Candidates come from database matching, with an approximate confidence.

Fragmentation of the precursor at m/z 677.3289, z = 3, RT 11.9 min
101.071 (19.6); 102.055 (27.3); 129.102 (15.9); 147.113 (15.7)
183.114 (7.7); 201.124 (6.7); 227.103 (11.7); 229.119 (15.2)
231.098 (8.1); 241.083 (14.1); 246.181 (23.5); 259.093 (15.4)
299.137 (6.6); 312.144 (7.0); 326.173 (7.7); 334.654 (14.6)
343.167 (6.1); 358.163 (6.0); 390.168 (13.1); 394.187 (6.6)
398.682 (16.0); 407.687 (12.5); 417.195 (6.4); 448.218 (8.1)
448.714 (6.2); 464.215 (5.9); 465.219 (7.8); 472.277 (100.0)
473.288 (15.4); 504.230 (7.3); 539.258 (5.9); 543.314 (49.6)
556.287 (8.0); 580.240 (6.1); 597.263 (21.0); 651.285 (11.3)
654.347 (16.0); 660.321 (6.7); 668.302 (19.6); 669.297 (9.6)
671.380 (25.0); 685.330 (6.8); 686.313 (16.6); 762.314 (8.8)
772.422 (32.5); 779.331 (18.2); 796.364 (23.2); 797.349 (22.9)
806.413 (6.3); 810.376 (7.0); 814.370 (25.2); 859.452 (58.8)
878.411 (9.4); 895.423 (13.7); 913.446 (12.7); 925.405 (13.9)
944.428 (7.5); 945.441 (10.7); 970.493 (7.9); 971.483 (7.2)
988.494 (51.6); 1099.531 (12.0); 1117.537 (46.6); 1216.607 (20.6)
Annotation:
* 686.313 = y12++
* 201.124 = b2+ +TV
* 806.413 = b7+
* 183.114 = b2-H2O+
* 859.452 = b8-H2O+
* 102.055 = E immonium
First choice: TVITPFM(ox)ADEWSGFASVR
Match probability: 60%

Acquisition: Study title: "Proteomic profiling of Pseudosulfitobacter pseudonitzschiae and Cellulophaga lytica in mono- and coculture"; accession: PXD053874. Species listed for the study: Cellulophaga lytica and Pseudosulfitobacter pseudonitzschiae. Conditions of this sample: material: cells from agar colonies; medium: RMAR agar (1.2% agar). Digestion protease: trypsin. Fragment spectra were generated by HCD and measured on Orbitrap Exploris 480.